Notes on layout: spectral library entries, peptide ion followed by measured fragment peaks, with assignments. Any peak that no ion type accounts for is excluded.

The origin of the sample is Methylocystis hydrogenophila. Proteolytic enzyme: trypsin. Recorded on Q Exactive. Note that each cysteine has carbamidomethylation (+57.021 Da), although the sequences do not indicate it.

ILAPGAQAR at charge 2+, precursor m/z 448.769
70.066 18 Imm-P
86.097 100 Imm-L/I
141.102 5 internal AP-CO
155.082 3 internal PG
169.097 4 internal AP
175.119 5 y1
199.181 73 a2
227.175 70 b2
298.212 6 b3
300.167 79 y6²⁺
335.685 12 y7²⁺
502.273 17 y5
599.326 66 y6
670.363 46 y7
783.448 8 y8
Certainty: 0.99

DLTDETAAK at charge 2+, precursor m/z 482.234
74.061 3 Imm-T
84.081 3 Imm-K-NH3
86.097 14 Imm-L/I
88.040 4 a1
129.102 5 y1-H2O
130.086 2 y1-NH3
147.113 7 y1
201.123 100 a2
217.082 3 internal TD
218.150 7 y2
229.118 18 b2
289.187 4 y3
330.166 2 b3
346.124 3 internal TDE
390.235 6 y4
417.161 2 internal DETA
473.232 7 precursor-H2O²⁺
501.267 2 y5-H2O
519.277 7 y5
634.304 15 y6
735.351 47 y7
Certainty: 0.99